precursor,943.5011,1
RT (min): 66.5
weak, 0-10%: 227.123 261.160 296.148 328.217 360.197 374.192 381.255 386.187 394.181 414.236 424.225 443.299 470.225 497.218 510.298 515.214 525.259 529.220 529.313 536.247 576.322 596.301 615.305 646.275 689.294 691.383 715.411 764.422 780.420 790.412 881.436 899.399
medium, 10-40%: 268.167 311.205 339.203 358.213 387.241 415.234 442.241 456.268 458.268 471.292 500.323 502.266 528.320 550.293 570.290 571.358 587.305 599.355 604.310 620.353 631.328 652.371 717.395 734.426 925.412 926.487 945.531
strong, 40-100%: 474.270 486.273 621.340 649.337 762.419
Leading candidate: YAGPLFIY
ID confidence: secure
Modifications: none | Elemental formula: C49H66N8O11 | Monoisotopic mass: 942.4851 Da | Error: +9.2 ppm | Matched intensity: 47% | Taxon: Homo sapiens | Measured neutral mass: 942.494 Da | Order not fixed by the main ion series: A2-G3, P4-L5
Interpreted peaks:
* 652.371 = y(5)+
* 780.420 = y(7)+
* 502.266 = b(5)+
* 649.337 = b(6)+
* 762.419 = b(7)+
* 424.225 = y(3)-H2O+
* 631.328 = b(6)-H2O+
* 474.270 = a(5)+
* 621.340 = a(6)+
* 734.426 = a(7)+
* 268.167 = GPL internal
* 339.203 = AGPL internal
* 358.213 = PLF internal
* 415.234 = GPLF internal
* 471.292 = PLFI internal

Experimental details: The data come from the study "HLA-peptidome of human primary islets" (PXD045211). Biological source: Homo sapiens. The peptides were measured without protease digestion. MS instrument: timsTOF SCP.